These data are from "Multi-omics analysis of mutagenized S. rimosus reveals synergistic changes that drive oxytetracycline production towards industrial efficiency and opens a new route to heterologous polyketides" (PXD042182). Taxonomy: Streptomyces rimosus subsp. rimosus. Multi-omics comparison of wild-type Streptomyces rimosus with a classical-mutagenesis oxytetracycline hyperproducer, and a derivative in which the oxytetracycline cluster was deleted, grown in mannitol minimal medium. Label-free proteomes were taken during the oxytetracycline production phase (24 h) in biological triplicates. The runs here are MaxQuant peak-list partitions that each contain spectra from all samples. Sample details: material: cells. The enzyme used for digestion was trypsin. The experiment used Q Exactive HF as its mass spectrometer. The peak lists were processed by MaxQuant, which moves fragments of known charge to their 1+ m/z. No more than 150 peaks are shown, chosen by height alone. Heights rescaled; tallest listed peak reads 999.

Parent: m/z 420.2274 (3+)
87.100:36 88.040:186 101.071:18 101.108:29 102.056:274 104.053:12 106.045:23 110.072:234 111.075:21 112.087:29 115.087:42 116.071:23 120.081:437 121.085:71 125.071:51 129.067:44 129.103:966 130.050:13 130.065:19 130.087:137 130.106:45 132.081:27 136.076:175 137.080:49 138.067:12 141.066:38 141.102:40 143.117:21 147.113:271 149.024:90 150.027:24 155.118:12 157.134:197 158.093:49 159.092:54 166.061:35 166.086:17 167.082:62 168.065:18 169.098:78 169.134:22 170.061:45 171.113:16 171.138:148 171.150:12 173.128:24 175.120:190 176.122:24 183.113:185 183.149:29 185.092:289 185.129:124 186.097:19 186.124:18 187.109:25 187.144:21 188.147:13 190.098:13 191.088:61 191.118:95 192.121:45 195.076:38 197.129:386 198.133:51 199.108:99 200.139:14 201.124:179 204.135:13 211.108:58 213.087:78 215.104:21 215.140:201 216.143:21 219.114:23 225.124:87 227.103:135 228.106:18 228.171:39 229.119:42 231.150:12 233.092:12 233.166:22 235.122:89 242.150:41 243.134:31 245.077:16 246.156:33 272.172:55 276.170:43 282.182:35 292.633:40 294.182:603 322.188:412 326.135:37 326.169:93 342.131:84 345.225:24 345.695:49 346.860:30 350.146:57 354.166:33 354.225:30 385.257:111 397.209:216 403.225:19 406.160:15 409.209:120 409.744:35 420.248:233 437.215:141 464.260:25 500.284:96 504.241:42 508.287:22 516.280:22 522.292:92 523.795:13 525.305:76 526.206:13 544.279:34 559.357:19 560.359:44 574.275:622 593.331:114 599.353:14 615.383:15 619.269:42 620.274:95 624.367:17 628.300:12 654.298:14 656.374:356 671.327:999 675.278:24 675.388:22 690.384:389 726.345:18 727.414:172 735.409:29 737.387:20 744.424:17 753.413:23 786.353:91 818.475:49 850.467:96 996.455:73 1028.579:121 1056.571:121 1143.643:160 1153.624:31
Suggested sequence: DPEVKPALDFK
ID confidence: firm
Modified residues: none | Molecular formula: C58H91N13O18 | Theoretical neutral mass: 1257.6605 Da | Precursor error: -0.1 ppm | Backbone bonds with an ion: 10 of 10 | From protein: Choline oxidase (codA, A0ABY3YZV9) | Species: Streptomyces rimosus | Precursor neutral mass: 1257.660 Da | Residues the ladder does not order: none
Peak annotations: 147.113 -> y1, 294.182 -> y2, 409.209 -> y3, 522.292 -> y4, 593.331 -> y5, 690.384 -> y6, 345.695 -> y6^2, 818.475 -> y7, 409.744 -> y7^2, 523.795 -> y9^2, 1143.643 -> y10, 213.087 -> b2, 342.131 -> b3, 737.387 -> b7, 850.467 -> b8, 129.103 -> y1-H2O, 130.087 -> y1-NH3, 276.170 -> y2-H2O, 1028.579 -> y9-H2O, 195.076 -> b2-H2O, 88.040 -> a1, 185.092 -> a2, 282.182 -> int. PAL, 397.209 -> int. PALD, 544.279 -> int. PALDF, 101.108 -> K immonium, 102.056 -> E immonium, 120.081 -> F immonium, 121.085 -> F immonium iso1, 186.097 -> a2 iso1